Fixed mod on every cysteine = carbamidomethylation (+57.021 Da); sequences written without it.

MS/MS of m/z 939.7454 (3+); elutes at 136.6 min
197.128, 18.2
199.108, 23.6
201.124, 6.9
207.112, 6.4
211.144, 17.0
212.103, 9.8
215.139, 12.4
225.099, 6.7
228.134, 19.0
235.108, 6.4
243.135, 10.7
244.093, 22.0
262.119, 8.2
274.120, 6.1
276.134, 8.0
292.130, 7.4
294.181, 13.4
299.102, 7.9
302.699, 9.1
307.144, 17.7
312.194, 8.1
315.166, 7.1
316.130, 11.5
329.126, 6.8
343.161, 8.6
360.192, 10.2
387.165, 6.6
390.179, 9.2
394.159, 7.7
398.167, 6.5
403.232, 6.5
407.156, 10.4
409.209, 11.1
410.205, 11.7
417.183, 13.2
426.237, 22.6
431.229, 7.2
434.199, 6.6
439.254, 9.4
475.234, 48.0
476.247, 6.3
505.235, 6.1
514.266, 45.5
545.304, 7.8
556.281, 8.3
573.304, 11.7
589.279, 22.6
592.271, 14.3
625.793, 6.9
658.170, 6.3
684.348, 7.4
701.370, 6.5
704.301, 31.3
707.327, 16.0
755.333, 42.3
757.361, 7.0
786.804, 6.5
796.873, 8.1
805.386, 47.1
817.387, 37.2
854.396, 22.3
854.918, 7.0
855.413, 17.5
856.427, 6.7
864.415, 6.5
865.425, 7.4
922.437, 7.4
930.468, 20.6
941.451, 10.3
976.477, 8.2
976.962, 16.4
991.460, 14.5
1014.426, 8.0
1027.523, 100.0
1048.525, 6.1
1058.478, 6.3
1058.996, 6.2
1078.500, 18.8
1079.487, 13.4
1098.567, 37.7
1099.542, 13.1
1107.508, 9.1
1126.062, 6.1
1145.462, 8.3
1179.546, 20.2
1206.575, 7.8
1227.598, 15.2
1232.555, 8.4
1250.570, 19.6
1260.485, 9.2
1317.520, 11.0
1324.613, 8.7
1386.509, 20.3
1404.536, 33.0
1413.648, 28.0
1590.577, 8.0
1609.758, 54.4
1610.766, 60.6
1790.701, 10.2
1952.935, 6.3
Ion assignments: y2 at 307.144, internal-PAC at 329.126, internal-IDN at 343.161, internal-WEA at 387.165, internal-DNPA at 398.167, internal-PLID at 439.254, y4 at 475.234, y9 2+ at 514.266, y5 at 589.279, y6 at 704.301, b13-H2O 2+ at 786.804, y7 at 817.387, y8 at 930.468, b8 at 1014.426, y9 at 1027.523, y10 at 1098.567, b9 at 1145.462, y11 at 1227.598, b10 at 1260.485, b11 at 1317.520, b12-H2O at 1386.509, b12 at 1404.536, b15 at 1790.701
Plausible peptides: {"KPQDWDEDMDGSWEAPLIDNPACK": "99%"}
Mods: only the fixed ones
Formula: C121H177N31O43S2
Calculated monoisotopic mass: 2816.2058 Da
Error: +3.0 ppm
Explained intensity: 34%
Protein: Calnexin (cnx-1, P34652)
Protein positions: 330-353
Species: Caenorhabditis elegans
Order not fixed by the main ion series: K1-D8, P21-A22, C23-K24

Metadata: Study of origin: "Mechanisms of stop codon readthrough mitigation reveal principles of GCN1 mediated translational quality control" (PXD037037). The study covers Caenorhabditis elegans and Homo sapiens. Proteins were digested with trypsin. Acquisition details: instrument Q Exactive HF, fragmentation HCD.